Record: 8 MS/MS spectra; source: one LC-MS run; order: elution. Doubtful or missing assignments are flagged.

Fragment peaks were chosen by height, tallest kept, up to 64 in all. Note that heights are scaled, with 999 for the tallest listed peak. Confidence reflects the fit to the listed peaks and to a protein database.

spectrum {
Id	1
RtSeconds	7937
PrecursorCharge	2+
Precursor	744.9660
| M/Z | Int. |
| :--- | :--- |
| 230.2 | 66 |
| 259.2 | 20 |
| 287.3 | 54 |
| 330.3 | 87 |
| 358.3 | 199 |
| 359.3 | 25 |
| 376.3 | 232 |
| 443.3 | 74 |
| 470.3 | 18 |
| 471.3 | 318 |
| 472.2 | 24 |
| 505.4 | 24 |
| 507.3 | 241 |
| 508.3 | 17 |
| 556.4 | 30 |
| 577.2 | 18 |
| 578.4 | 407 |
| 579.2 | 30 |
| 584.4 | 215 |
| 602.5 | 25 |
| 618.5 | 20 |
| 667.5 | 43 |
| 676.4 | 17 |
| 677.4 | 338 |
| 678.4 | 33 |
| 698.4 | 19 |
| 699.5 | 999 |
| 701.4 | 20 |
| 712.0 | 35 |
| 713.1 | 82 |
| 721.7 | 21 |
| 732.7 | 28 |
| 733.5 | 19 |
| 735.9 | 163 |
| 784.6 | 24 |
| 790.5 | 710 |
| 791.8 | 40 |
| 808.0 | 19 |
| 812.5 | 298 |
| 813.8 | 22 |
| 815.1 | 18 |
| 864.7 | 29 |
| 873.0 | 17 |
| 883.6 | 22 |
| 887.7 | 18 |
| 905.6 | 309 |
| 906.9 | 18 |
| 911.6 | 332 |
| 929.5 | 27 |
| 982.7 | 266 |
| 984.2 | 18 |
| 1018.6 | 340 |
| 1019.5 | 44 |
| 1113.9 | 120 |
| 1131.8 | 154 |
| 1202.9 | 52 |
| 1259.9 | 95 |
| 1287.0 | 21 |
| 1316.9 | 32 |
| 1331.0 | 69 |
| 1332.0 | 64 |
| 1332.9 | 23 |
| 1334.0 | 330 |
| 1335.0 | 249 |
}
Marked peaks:
376.3: y1
677.4: y4
790.5: y5
1131.8: y8
358.3: b1
699.5: b4
812.5: b5
471.3: y2-H2O
982.7: b7-H2O
330.3: a1
784.6: a5
1113.9: b8 or y8-H2O
735.9: prec-H2O^2+
472.2: y2-H2O iso1
678.4: y4 iso1
Match: [+229.1629]-QPLMITSIK[+229.1629]
Probability: 0.80
Alternatives: anything else (confidence 0.20)

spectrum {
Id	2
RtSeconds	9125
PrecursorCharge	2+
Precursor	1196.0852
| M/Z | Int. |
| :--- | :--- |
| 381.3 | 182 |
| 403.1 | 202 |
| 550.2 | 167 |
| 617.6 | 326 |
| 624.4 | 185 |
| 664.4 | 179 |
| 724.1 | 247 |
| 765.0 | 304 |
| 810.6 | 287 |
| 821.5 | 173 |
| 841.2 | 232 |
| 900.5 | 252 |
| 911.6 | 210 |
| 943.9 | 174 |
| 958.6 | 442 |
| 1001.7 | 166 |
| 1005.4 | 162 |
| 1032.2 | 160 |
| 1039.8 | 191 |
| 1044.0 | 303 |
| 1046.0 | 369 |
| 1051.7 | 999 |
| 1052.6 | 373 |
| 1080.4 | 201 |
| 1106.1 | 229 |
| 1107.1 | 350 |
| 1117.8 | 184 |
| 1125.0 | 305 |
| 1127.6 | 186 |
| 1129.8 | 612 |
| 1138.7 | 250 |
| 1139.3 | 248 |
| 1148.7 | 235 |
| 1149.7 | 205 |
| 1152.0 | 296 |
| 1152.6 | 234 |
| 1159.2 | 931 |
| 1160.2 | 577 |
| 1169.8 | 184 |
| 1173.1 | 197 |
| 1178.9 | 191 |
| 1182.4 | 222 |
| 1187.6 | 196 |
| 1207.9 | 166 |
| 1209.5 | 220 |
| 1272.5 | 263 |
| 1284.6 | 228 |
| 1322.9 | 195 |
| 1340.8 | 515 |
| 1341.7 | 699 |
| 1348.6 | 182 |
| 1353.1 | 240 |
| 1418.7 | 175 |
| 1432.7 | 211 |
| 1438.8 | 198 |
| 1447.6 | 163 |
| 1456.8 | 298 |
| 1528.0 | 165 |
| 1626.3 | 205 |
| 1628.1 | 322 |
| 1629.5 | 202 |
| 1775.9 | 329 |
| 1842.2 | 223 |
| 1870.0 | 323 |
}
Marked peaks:
550.2: y5
810.6: y7
911.6: y8
1039.8: y9
1138.7: y10
1340.8: y12
1628.1: y15
617.6: b4
1051.7: b8
1842.2: b15
1322.9: y12-H2O
1438.8: y13-NH3
1052.6: b8 iso1
Match: [+229.1629]-DGSQFTADMAVQTFLGNGFR
Probability: 0.90
Alternatives: none in contention
Source protein: urocanate hydratase (PAPYR_5116, A0ABQ8UQS3)
Protein positions: 568-587

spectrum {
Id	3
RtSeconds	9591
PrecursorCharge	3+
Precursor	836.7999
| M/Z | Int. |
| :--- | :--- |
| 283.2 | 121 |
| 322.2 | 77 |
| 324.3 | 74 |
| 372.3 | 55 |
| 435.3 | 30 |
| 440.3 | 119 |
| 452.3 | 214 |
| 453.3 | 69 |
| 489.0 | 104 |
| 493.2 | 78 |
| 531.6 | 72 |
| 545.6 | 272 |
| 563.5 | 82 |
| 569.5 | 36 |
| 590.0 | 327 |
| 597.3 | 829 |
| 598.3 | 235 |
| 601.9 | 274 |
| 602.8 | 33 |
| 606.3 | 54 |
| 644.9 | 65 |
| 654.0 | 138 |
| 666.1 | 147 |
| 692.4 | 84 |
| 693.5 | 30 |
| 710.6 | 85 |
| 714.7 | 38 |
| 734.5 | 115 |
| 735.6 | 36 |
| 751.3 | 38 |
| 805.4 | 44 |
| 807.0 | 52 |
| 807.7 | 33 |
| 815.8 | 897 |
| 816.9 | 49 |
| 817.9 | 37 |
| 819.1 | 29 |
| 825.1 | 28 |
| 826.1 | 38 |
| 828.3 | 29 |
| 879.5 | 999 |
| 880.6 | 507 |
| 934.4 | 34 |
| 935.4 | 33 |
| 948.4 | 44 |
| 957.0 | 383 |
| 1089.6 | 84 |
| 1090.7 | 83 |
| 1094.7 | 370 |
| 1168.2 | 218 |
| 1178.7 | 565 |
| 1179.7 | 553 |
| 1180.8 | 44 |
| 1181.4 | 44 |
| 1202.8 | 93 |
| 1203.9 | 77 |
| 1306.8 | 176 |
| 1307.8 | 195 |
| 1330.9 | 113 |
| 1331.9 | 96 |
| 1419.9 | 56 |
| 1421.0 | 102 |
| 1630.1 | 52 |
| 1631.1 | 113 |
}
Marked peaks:
322.2: y2
435.3: y3
563.5: y4
692.4: y5
805.4: y6
934.4: y7
1178.7: y9
590.0: y9^2+
1306.8: y10
654.0: y10^2+
1419.9: y11
710.6: y11^2+
1630.1: y13
815.8: y13^2+
957.0: y16^2+
372.3: b2
597.3: b4
440.3: b7^2+
489.0: b8^2+
1089.6: b9
1202.8: b10
601.9: b10^2+
1330.9: b11
666.1: b11^2+
714.7: b12^2+
644.9: y10-H2O^2+
734.5: b6-NH3
569.5: a4
545.6: b9^2+ or y4-H2O
879.5: b7 or y14^2+
598.3: b4 iso1
693.5: y5 iso1
735.6: b6-NH3 iso1
1203.9: b10 iso1
1331.9: b11 iso1
Match: [+229.1629]-AAPQPGQPILQPFELEQLFR
Probability: 0.99
Alternatives: none in contention
Source protein: Uncharacterized protein (PAPYR_10154, A0ABQ8U6N1)
Protein positions: 350-369

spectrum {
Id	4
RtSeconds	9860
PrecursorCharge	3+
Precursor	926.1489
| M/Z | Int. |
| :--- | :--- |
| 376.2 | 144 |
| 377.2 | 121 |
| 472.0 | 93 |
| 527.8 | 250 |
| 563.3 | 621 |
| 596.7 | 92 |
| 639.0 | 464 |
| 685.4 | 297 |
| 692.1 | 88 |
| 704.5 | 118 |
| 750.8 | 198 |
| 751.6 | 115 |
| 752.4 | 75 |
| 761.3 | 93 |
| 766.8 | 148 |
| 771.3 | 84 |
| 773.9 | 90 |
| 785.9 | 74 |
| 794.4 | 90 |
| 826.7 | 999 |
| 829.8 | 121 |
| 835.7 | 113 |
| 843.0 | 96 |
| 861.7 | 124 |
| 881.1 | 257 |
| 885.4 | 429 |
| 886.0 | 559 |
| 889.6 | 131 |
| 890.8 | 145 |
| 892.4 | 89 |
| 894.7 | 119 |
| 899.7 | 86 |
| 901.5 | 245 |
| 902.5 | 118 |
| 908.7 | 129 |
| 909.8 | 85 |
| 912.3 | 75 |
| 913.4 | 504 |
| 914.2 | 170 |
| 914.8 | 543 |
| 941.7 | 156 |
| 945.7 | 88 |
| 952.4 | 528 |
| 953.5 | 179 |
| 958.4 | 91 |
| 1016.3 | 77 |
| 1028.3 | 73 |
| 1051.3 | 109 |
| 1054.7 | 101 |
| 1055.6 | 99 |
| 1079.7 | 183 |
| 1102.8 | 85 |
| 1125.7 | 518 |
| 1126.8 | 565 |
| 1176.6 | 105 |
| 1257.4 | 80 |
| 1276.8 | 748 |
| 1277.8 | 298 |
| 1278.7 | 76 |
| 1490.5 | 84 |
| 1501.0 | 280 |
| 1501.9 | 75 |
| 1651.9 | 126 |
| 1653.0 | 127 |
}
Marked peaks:
952.4: y8
1276.8: y11
639.0: y11^2+
704.5: y12^2+
1651.9: y14
826.7: y14^2+
794.4: b6
941.7: b7
1054.7: b8
1125.7: b9
685.4: b11^2+
1501.0: b12
913.4: b15^2+
953.5: y8 iso1
1277.8: y11 iso1
1501.9: b12 iso1
1653.0: y14 iso1
Match: [+229.1629]-TPTPPAFLAPFMPQVPTTSEFDR
Probability: 0.90
Alternatives: none in contention
Source protein: Transmembrane CLPTM1 family protein (PAPYR_3652, A0ABQ8UM54)
Protein positions: 48-70

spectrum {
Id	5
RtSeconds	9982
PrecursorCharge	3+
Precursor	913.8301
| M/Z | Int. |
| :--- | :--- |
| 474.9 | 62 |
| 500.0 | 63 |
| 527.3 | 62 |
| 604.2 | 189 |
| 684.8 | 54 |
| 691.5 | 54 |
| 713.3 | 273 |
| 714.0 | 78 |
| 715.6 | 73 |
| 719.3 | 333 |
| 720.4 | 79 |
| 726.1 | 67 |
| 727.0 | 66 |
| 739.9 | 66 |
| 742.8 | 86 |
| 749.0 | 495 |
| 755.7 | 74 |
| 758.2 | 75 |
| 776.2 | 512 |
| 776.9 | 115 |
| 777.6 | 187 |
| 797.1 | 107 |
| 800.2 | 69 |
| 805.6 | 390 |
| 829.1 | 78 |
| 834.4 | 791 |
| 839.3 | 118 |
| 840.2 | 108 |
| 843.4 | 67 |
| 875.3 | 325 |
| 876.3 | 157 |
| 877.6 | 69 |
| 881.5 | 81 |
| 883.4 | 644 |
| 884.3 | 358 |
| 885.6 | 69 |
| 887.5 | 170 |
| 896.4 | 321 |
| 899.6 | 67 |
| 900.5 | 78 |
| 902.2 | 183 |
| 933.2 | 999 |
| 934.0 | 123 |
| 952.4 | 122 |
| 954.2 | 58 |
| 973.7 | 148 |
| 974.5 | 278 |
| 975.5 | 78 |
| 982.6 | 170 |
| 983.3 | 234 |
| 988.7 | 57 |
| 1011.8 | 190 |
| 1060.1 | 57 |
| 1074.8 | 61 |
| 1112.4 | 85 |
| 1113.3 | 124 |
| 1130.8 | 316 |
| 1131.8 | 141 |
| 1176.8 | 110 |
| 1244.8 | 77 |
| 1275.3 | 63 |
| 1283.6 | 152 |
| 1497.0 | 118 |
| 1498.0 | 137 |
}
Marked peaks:
604.2: y5
719.3: y6
776.2: y7
875.3: y8
974.5: y9
1130.8: y11
527.3: b3
839.3: b7
952.4: b8
713.3: b13^2+
1497.0: b14
749.0: b14^2+
805.6: b15^2+
834.4: b16^2+
883.4: b17^2+
933.2: b18^2+
982.6: b19^2+
1283.6: b25^2+
739.9: b14-H2O^2+
973.7: b19-H2O^2+
1112.4: b22^2+ or y11-H2O
720.4: y6 iso1
876.3: y8 iso1
975.5: y9 iso1
1131.8: y11 iso1
1498.0: b14 iso1
Match: [+229.1629]-IAIAGAILDADDGALGVVVGDSQDVR
Probability: 0.90
Alternatives: none in contention
Source protein: Right handed beta helix domain-containing protein (PAPYR_4269, A0ABQ8UK05)
Protein positions: 304-329

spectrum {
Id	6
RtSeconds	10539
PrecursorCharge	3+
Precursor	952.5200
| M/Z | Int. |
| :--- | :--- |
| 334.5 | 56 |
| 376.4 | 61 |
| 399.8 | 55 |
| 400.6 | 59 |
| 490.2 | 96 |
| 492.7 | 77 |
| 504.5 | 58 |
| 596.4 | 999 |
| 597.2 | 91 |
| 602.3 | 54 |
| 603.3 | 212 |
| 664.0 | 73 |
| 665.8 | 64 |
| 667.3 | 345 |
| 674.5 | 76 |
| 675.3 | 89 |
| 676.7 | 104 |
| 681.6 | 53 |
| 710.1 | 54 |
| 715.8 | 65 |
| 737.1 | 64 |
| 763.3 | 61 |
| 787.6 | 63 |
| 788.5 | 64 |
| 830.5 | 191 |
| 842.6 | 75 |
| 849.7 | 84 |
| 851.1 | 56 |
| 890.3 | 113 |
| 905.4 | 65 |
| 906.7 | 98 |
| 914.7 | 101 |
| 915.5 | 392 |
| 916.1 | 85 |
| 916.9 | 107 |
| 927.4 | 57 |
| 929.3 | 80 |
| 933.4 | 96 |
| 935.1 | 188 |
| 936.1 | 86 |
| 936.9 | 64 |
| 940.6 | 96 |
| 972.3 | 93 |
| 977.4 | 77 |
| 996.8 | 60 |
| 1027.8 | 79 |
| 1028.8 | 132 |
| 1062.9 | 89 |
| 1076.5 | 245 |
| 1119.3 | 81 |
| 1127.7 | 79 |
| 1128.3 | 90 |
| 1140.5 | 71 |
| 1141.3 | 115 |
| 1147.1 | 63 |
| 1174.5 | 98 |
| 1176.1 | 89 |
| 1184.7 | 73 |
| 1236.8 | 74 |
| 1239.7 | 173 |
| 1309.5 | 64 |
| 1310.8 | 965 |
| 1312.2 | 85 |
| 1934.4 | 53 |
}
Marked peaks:
376.4: y1
490.2: y2
787.6: y5
492.7: y7^2+
914.7: y15^2+
1027.8: y17^2+
504.5: b4
915.5: b8
1028.8: b9
1310.8: y10-NH3
603.3: b5 or y3
Match: [+42.0106]-M[+15.9949]ENAVAQILGTQLTSEQPVLALNK[+229.1629]
Probability: 0.90
Alternatives: none in contention
Source protein: RRP15-like protein (PAPYR_3575, A0ABQ8UQ78)
Protein positions: 1-24

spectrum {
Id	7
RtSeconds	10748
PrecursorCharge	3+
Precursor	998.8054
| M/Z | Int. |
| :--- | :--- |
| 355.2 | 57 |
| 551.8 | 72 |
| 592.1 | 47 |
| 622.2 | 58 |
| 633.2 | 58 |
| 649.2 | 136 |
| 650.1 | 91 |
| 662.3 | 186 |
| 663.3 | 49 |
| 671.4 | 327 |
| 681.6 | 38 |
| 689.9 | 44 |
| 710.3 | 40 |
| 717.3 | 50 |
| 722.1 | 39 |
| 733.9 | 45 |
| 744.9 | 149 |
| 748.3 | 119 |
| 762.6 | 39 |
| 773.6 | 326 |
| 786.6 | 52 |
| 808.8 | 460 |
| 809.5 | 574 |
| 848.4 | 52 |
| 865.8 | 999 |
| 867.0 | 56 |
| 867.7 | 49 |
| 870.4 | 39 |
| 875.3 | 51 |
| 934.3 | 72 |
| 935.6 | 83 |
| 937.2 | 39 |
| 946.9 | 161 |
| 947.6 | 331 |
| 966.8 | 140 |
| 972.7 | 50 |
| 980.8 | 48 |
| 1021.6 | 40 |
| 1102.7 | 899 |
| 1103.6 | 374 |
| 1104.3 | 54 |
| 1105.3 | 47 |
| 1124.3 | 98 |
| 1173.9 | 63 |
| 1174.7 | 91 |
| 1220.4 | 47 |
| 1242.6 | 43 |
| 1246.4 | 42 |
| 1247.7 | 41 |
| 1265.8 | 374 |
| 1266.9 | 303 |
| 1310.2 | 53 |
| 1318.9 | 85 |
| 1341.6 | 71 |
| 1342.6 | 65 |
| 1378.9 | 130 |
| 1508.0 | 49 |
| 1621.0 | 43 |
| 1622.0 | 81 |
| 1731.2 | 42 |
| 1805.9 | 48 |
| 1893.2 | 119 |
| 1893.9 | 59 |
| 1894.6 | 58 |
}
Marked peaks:
649.2: y6
748.3: y7
1102.7: y10
551.8: y10^2+
1265.8: y11
1378.9: y12
689.9: y12^2+
1242.6: b9
1341.6: b10
671.4: b10^2+
773.6: b12^2+
808.8: b13^2+
865.8: b14^2+
1893.2: b15
946.9: b15^2+
1124.3: b18^2+
1173.9: b19^2+
1247.7: y11-H2O
744.9: b11^2+ or y14-H2O^2+
1103.6: y10 iso1
1266.9: y11 iso1
1342.6: b10 iso1
Match: [+229.1629]-NSFMGEMDTVFGALYPAWVGSNESR
Probability: 0.90
Alternatives: none in contention
Source protein: Uncharacterized protein (PAPYR_7483, A0ABQ8UD57)
Protein positions: 221-245

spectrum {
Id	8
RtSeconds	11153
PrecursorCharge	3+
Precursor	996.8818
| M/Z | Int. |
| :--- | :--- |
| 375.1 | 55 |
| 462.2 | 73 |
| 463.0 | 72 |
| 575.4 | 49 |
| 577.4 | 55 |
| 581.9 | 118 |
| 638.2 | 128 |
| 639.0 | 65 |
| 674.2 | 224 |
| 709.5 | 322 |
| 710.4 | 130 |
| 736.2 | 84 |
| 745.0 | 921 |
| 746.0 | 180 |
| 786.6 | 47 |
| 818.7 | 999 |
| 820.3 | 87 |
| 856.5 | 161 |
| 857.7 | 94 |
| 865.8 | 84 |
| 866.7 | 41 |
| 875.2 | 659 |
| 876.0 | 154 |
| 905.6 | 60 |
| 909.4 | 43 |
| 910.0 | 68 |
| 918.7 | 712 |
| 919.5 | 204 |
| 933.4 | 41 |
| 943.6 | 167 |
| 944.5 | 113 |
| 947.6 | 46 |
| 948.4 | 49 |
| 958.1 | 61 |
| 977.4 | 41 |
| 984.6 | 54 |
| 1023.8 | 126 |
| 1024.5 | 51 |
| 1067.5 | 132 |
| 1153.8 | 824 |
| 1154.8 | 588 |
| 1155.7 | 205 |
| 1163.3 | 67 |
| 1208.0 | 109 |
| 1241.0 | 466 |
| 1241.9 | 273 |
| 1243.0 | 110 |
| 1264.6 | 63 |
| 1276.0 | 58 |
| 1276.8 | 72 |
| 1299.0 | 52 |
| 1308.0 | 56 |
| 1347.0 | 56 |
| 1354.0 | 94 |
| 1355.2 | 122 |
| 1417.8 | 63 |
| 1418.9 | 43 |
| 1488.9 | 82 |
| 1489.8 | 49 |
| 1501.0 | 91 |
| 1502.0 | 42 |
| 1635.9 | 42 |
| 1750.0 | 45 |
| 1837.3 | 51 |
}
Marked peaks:
375.1: y3
462.2: y4
575.4: y5
856.5: y8
943.6: y9
1153.8: y11
577.4: y11^2+
1241.0: y12
1354.0: y13
1501.0: y14
933.4: b6
581.9: b9^2+
674.2: b11^2+
1417.8: b12
709.5: b12^2+
1488.9: b13
745.0: b13^2+
1635.9: b14
818.7: b14^2+
875.2: b15^2+
918.7: b16^2+
1023.8: b18^2+
1067.5: b19^2+
1208.0: b22^2+
1264.6: b23^2+
1308.0: b24^2+
736.2: b13-H2O^2+
958.1: b17-H2O^2+
1163.3: b21-H2O^2+
1299.0: b24-H2O^2+
944.5: y9 iso1
1154.8: y11 iso1
1241.9: y12 iso1
1418.9: b12 iso1
1489.8: b13 iso1
1502.0: y14 iso1
Match: [+229.1629]-ESLNLM[+15.9949]GDGLAAAFLSPLSPLALSSLR
Probability: 0.99
Alternatives: none in contention
Source protein: HECT E3 ubiquitin ligase (PAPYR_11101, A0ABQ8U8Q8)
Protein positions: 2575-2601

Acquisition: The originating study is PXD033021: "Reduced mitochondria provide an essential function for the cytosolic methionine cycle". Biological source: Paratrimastix pyriformis. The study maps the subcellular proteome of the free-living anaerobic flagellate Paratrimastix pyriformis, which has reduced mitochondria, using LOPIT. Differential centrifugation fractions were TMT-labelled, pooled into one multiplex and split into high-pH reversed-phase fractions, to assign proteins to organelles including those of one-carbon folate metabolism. Sample conditions: material: cells; tmt channels: differential centrifugation subcellular fractions (LOPIT). Digestion: trypsin. Measured on Orbitrap Fusion (CID). Fragment m/z values are accurate only to about 0.5.